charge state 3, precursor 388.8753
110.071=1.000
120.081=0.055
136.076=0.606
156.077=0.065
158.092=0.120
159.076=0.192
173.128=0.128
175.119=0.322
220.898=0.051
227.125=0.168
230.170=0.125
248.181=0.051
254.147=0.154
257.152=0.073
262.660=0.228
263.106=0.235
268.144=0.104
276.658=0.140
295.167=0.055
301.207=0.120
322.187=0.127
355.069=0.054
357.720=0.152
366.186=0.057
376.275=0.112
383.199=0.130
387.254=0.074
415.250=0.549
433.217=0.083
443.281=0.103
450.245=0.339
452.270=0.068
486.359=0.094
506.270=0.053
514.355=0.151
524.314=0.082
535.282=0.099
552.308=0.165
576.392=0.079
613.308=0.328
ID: (tmt)-ANHYQFR
Match probability: 0.99
Next best: none found
Modifications: a TMT 6/10/11-plex tag on the N-terminus | Formula: C50[13C]4H78N15[15N]O13 | Calculated mass: 1163.6039 Da | Precursor error: +0.2 ppm | Measured neutral mass: 1163.604 Da
Matched peaks:
* 110.07 = imm H
* 120.08 = imm F
* 136.08 = imm Y
* 158.09 = y1-NH3
* 175.12 = y1
* 230.17 = intact tag
* 268.14 = b3-NH3 2+
* 276.66 = b3 2+
* 301.21 = b1
* 322.19 = y2
* 383.20 = prec-NH3 3+
* 387.25 = a2
* 415.25 = b2
* 433.22 = y3-NH3
* 450.25 = y3
* 524.31 = a3
* 535.28 = b3-NH3
* 552.31 = b3
* 613.31 = y4

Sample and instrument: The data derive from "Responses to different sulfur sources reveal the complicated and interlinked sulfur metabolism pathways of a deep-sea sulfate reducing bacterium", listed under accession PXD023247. Taxonomy: Oceanidesulfovibrio marinus. Sample details: run type: fraction series; strain: CS1; material: cells. Digested with trypsin. Data were collected with HCD fragmentation on Q Exactive Plus.